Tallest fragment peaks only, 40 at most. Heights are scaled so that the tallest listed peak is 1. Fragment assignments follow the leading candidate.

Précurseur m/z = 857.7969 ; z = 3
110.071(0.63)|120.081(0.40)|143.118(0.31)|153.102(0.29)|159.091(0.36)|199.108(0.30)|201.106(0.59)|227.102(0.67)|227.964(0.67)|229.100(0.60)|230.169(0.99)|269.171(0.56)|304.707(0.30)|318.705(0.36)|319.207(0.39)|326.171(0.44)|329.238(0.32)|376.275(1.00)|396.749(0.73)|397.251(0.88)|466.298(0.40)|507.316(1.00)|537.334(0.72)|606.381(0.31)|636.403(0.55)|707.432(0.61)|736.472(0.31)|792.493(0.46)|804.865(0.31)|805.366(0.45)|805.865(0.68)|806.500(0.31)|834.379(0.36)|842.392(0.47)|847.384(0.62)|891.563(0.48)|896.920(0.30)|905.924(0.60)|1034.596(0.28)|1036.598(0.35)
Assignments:
mz,ion
110.07,H immonium
201.11,internal PM-CO
229.10,internal PM
230.17,cleaved tag
269.17,b3(2+)
318.71,b4(2+)
329.24,b1
376.28,y1
396.75,b6(2+)
466.30,b2
507.32,y2
537.33,b3
606.38,y3
636.40,b4
707.43,y4
792.49,b6
806.50,y5
891.56,b7
1034.60,y7
Leading candidate: [+229.1629]-VHAVVGVLSDDTDPMVTVMK[+229.1629]
Match probability: 0.90
Modified residues: a TMT 6/10/11-plex tag on the N-terminus and a TMT 6/10/11-plex tag on K20 | Formula: C107[13C]8H193N25[15N]2O34S2 | Calculated monoisotopic mass: 2570.3854 Da | Share of listed intensity explained: 54% | Bond coverage: 12 of 19 | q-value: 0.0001 | Species: Drosophila melanogaster | Measured neutral mass: 2570.369 Da | Order not shown by the fragments: V5-G6, L8-D13, P14-M15

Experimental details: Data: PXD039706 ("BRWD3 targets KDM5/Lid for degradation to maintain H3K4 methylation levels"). Sample: Drosophila melanogaster. The sample: material: embryos; time: 18-24 h after egg laying; extract: anti-HA immunoprecipitation; mixed conditions: BRWD3-HA IP and Oregon-R control IP, 3 replicates each. Enzymatic digestion was performed using trypsin. Fragment spectra were generated by HCD and measured on Orbitrap Fusion.